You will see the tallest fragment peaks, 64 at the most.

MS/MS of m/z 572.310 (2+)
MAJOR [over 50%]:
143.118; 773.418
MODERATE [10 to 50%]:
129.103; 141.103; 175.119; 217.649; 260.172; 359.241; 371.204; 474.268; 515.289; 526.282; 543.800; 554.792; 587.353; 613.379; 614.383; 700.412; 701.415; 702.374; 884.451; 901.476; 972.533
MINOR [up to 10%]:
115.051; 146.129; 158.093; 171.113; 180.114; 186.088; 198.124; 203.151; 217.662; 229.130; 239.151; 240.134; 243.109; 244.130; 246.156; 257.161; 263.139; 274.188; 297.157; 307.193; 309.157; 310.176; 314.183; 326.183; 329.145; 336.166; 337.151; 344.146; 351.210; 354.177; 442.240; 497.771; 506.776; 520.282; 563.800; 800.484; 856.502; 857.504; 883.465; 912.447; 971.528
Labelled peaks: y1 175.119, y2 246.156, y3 359.241, y4 474.268, y5 587.353, y6 702.374, y7 773.418, y8 901.476, b2 371.204, b3 442.240, y1-NH3 158.093, y2-NH3 229.130, y8-H2O 883.465, y8-NH3 884.451, b2-NH3 354.177, p-NH3^2+ 563.800, internal DLD 344.146
Best candidate: K[GG]QADLDLAR
Chance of being right: 0.99
Close rivals: nothing close
Chemical formula: C47H82N16O17 | Monoisotopic mass: 1142.6044 Da | Backbone bonds with an ion: 8 of 8 | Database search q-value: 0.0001 | Residues the ladder does not order: none

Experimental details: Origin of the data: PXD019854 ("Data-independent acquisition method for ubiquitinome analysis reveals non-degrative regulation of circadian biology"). The sample was obtained from Homo sapiens. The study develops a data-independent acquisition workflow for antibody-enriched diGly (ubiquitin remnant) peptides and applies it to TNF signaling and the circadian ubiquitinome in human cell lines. Recorded for this sample: strain: U2OS; material: cells; treatment: MG132 (proteasome inhibitor); dose: 10 µM; time: 4 h; medium: DMEM with 10% fetal bovine serum; extract: diGly (K-ε-GG) antibody enrichment; fraction: pool P2. Peptides were produced with trypsin as the protease. Tandem mass spectra were obtained on Q Exactive by means of HCD fragmentation.